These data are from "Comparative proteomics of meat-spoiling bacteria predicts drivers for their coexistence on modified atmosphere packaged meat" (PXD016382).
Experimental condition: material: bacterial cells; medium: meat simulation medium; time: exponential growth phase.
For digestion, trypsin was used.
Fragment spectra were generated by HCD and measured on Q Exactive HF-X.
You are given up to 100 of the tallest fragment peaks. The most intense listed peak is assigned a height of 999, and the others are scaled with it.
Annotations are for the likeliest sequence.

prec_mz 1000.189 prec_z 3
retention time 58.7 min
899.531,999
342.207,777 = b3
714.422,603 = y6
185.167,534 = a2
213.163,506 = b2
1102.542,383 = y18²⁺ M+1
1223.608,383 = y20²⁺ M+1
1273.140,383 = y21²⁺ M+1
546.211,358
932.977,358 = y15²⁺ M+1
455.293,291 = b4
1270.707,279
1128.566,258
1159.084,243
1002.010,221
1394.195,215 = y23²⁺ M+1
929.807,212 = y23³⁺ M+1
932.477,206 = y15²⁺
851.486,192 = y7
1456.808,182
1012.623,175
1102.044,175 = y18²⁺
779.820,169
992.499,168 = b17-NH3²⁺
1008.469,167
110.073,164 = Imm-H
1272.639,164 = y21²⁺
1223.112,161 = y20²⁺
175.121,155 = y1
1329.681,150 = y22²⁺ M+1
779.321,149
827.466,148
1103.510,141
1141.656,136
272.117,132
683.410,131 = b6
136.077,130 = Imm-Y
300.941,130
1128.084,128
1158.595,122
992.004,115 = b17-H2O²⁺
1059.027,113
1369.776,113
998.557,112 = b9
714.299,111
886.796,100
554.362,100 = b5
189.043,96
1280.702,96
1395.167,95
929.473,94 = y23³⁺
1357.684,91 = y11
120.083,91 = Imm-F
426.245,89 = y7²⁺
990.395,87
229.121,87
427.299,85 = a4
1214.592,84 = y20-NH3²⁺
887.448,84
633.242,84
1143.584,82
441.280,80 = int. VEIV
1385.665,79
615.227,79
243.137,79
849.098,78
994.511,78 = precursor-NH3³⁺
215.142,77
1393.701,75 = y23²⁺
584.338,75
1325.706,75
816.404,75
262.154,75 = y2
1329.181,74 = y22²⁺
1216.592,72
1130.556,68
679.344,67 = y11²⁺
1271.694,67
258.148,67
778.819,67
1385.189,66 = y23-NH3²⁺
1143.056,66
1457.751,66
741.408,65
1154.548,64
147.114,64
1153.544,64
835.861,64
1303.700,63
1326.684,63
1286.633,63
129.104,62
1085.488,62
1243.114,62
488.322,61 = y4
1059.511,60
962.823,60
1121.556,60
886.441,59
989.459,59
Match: LVEIVELSDHPFYVAC[+57.0215]QFHPELISR (0.99)
Modified residues: carbamidomethylation on C16
Elemental formula: C138H208N34O39S
Theoretical neutral mass: 2997.5059 Da
Explained intensity: 52%
Cleavages seen: 14 of 24
Residues the ladder does not order: L1-V2, S8-D9, P11-V14, A15-F18, P20-E21